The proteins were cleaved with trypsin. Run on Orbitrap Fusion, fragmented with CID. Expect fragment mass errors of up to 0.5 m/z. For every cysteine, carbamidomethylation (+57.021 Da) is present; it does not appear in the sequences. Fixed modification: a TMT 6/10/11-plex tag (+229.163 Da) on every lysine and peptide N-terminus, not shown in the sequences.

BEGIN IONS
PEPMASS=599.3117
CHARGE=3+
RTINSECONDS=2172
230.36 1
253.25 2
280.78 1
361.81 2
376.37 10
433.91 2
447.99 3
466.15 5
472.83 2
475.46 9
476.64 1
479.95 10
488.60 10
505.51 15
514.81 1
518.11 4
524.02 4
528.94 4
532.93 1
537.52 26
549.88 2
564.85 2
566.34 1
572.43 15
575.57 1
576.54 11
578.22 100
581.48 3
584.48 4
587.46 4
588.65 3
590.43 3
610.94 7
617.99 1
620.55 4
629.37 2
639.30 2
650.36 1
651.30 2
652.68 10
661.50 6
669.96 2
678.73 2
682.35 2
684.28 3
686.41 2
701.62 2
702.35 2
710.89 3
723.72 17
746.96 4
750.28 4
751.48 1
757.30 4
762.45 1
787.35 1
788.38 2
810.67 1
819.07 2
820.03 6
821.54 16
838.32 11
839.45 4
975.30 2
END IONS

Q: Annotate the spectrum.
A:
y1 376.37
y2 475.46
y3 576.54
y4 723.72
y6++ 488.60
y7++ 524.02
b3 651.30
b4 750.28
b5 821.54
b6++ 479.95
b7++ 537.52
b8++ 610.94
b9++ 661.50
b10++ 710.89
b9-H2O++ 652.68
y2 iso1 476.64

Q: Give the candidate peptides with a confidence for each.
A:
* NCM(ox)VAHDFTVK: very strong

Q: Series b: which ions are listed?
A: b3, b4, b5, b6, b7, b8, b9 and b10.

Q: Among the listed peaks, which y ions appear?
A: y1, y2, y3, y4, y6 and y7.

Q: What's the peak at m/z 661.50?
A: Peak m/z 661.50 -> b9++: the first 9 residues (NCMVAHDFT), charge 2+.

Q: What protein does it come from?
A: Insulin receptor (INSR, P06213), residues 1164 to 1174.